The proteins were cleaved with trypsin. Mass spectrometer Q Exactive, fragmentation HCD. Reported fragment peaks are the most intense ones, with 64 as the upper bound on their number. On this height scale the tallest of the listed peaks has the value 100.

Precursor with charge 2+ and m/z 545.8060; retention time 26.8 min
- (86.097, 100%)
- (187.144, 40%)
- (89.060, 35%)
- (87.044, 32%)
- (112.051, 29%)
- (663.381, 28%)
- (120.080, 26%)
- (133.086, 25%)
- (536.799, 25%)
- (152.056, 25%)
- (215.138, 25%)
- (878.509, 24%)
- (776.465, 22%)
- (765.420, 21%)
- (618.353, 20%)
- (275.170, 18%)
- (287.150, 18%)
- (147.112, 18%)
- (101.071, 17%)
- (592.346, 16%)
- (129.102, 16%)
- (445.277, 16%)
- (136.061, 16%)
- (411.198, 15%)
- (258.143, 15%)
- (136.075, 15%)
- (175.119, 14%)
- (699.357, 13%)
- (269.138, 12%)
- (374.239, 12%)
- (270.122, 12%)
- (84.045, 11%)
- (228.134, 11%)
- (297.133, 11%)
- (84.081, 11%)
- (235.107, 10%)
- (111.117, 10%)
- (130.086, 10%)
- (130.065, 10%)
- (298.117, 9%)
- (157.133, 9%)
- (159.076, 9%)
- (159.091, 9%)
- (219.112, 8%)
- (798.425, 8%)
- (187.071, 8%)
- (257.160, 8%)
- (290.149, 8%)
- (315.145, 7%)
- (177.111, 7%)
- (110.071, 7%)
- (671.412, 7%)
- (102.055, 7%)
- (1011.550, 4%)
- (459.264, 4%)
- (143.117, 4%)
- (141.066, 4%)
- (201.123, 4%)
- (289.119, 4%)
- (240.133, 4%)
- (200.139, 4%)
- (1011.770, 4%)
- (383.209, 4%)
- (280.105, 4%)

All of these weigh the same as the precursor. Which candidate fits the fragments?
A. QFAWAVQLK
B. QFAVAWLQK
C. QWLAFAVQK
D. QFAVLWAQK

Candidate C, QWLAFAVQK.

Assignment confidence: 99%
Peak identities:
imm(Q-NH3)	84.045
imm(K-NH3)	84.081
imm(L/I)	86.097
a1	101.071
imm(F)	120.080
y1-H2O	129.102
y1-NH3	130.086
y1	147.112
imm(W)	159.091
internal VQ-CO	200.139
internal AF	219.112
internal VQ	228.134
y2-H2O	257.160
y2-NH3	258.143
y2	275.170
a2	287.150
internal AFA	290.149
b2-H2O	297.133
b2-NH3	298.117
b2	315.145
y3	374.239
b3-NH3	411.198
y4	445.277
p-H2O++	536.799
y5	592.346
y6	663.381
b6-H2O	699.357
y7	776.465
b7-H2O	798.425